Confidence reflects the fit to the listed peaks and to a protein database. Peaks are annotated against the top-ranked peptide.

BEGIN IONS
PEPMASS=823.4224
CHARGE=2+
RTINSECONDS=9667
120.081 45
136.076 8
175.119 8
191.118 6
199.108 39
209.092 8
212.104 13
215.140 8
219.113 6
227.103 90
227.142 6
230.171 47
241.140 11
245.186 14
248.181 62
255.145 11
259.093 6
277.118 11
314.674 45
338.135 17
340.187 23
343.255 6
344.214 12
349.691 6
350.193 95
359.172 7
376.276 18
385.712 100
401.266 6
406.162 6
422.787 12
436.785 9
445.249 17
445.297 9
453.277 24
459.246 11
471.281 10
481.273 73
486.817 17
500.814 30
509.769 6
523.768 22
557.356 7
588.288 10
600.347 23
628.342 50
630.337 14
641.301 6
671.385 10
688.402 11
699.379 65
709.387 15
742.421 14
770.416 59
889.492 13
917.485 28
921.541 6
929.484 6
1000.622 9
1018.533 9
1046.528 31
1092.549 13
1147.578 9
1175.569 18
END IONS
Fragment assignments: b6²⁺ = 385.71, internal-EP = 227.10, b3 = 481.27, b5 = 699.38, b6 = 770.42, b4 = 628.34, intact tag = 230.17, imm. F = 120.08, internal-EP-CO = 199.11, b8 = 1046.53, b7 = 917.49, a3 = 453.28, internal-PEL = 340.19, a4 = 600.35, b8²⁺ = 523.77, b9 = 1175.57, y2 = 245.19, a6 = 742.42, a7 = 889.49, b2 = 344.21, b7²⁺ = 459.25, internal-FE = 277.12, b9²⁺ = 588.29, a5 = 671.39, y4 = 471.28, a8 = 1018.53, y10-H2O = 1147.58, internal-EP-H2O = 209.09, internal-FA = 219.11, internal-FEE = 406.16, internal-EE = 259.09, internal-FA-CO = 191.12
Suggested sequence: [TMT6plex]-GGHFAAFEEPELL
Confidence: 0.99
Calculated monoisotopic mass: 1644.8351 Da; Precursor error: -2.9 ppm; Matched intensity: 64%; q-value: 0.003; Observed mass: 1644.830 Da; Specificity: one end was not made by the enzyme; Order taken from the database: G1-G2, P10-E11

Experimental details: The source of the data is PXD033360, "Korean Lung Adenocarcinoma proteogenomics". Taxonomy: Homo sapiens. Sample conditions: material: lung tissue; clinical group: never-smoker lung adenocarcinoma without EGFR or ALK alteration; extract: tryptic peptides, high-pH reversed-phase fraction, global proteome; fraction: 1. The enzyme used for digestion was trypsin. Instrument used: Q Exactive. Fragmentation used: HCD.